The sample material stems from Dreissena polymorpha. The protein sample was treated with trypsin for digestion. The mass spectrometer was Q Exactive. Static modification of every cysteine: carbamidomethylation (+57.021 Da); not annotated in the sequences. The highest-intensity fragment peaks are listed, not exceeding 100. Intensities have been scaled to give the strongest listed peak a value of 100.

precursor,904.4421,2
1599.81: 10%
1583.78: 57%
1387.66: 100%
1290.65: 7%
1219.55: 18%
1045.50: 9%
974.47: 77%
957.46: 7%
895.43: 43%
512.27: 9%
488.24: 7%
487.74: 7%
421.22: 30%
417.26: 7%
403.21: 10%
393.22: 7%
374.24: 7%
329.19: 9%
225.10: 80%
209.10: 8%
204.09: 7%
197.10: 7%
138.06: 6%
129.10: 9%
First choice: HSPVPASSAPPTAQMSSR
Confidence: 90%
Mods: none | Formula: C75H122N24O26S | Monoisotopic mass: 1806.8683 Da | Share of listed intensity explained: 81% | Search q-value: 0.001 | Residues whose order the peaks leave open: H1-S2, P3-V4, P5-S8, P10-R18
Fragment assignments: 1387.66 -> y14, 225.10 -> b2, 974.47 -> y9, 1583.78 -> y16, 895.43 -> parent-18^2, 421.22 -> b4, 403.21 -> b4-18, 1045.50 -> y10, 488.24 -> y9^2 isotope, 393.22 -> a4, 487.74 -> y9^2, 197.10 -> a2